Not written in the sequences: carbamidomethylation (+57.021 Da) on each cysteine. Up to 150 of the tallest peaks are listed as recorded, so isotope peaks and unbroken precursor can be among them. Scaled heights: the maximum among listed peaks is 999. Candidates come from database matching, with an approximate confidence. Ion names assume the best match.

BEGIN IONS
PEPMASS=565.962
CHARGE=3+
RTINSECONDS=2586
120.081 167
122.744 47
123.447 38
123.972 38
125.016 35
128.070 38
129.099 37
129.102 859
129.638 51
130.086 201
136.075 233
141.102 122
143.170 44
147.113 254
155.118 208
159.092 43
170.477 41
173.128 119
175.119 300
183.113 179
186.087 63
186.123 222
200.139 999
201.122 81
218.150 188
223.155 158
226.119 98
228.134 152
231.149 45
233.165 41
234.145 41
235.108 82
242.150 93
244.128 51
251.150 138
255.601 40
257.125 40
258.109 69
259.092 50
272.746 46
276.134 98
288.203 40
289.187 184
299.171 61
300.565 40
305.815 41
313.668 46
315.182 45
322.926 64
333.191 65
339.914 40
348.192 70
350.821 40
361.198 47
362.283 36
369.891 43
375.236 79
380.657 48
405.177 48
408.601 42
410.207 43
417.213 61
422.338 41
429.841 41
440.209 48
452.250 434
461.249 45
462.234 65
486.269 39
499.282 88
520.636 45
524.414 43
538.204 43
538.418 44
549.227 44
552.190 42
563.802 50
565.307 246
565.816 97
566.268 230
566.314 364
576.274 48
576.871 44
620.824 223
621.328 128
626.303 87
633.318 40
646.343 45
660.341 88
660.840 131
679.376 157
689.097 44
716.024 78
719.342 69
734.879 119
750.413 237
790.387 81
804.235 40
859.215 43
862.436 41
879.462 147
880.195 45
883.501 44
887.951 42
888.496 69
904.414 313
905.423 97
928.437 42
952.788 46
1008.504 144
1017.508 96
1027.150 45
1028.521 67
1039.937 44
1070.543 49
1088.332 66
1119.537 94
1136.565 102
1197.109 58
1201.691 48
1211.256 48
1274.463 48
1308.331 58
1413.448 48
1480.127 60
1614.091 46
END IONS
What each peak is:
- imm(F), 120.081
- y1-H2O, 129.102
- y1-NH3, 130.086
- imm(Y), 136.075
- y1, 147.113
- a2, 200.139
- y2-NH3, 201.122
- y2, 218.150
- b2, 228.134
- y3, 289.187
- int ANI, 299.171
- int GKF, 333.191
- int IYA, 348.192
- int FQE, 405.177
- y4, 452.250
- int GKFQ, 461.249
- int ANIY, 462.234
- y11-H2O^2, 633.318
- y6, 679.376
- y13^2, 734.879
- y7, 750.413
- y8-NH3, 862.436
- y8, 879.462
- y9, 1008.504
- b9, 1017.508
- y10-NH3, 1119.537
- y10, 1136.565
Proposed sequence: NIGKFQEEANIYAAK - probable, 85% or NIGKFQEEANLYAAK - outside chance, 15%
Modifications: none | Calculated mass: 1694.8628 Da | Intensity explained: 41% | Bonds covered: 10 of 14

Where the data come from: Biological source: Homo sapiens. Sample conditions: clinical group: histologically normal; time: fetal; material: ovary; extract: basic reversed-phase peptide fractionation; method: basic reversed-phase fractionation, LTQ Orbitrap Elite; fraction: 06. Protein cleavage by trypsin. Fragmentation: HCD.